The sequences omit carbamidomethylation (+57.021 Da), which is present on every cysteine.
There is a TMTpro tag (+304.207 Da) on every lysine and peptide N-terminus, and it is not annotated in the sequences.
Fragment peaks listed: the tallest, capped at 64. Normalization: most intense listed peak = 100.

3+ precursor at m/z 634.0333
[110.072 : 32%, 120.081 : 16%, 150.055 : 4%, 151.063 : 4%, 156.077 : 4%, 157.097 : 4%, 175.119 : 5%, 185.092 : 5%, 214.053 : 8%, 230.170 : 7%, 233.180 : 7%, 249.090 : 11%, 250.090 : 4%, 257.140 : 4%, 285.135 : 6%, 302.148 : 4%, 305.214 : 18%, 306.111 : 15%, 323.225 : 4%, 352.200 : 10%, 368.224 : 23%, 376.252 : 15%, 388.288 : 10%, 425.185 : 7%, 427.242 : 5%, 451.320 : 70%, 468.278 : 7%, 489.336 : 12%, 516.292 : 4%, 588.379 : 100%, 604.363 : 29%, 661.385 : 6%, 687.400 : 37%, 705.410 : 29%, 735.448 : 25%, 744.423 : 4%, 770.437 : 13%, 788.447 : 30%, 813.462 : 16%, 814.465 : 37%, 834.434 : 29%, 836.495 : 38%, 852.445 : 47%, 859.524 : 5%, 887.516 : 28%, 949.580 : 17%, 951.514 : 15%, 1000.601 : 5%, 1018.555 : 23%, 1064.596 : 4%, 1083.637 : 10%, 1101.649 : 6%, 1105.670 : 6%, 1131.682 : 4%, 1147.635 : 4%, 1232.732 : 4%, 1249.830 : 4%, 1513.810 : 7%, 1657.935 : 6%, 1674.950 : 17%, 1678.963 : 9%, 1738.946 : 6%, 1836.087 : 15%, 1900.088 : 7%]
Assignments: y2 588.379 | y1 451.320 | b5 852.445 | y4 836.495 | b4-H2O 687.400 | immonium H 110.072 | b5-CH4SO 788.447 | b4 705.410 | b3 604.363 | b5-H2O 834.434 | b6-CH4SO 887.516 | y3 735.448 | y3 2+ 368.224 | whole tag 305.214 | y5 949.580 | immonium F 120.081 | b6 951.514 | b1 376.252 | b2 489.336 | TM(+15.99) internal 249.090 | precursor 1900.088 | b8-CH4SO 1101.649 | FH internal 285.135 | b7-CH4SO 1000.601 | b8-H2O 1147.635 | b7 1064.596 | FH-CO internal 257.140 | y8-CH4SO 1232.732 | y7-CH4SO 1131.682
Best candidate: ALDTM(+15.99)VLTFHK
Match confidence: high
Modifications: oxidation on M5 | Monoisotopic mass: 1899.0785 Da | Error: -0.2 ppm | Share of listed intensity explained: 69% | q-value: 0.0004 | Protein's organism: Python bivittatus | Observed mass: 1899.078 Da | Stretches of unproven order: none

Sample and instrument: The biological source of the sample is Python bivittatus. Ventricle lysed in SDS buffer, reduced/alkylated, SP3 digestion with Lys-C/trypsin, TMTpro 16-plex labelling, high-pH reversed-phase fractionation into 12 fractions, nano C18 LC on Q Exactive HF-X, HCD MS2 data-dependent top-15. Recorded for this sample: material: heart ventricle tissue; mixed: pooled feeding timepoints (TMT multiplex). Cleavage enzyme: trypsin. The instrument was Q Exactive HF-X. The peak lists were processed by MaxQuant, which moves fragments of known charge to their 1+ m/z.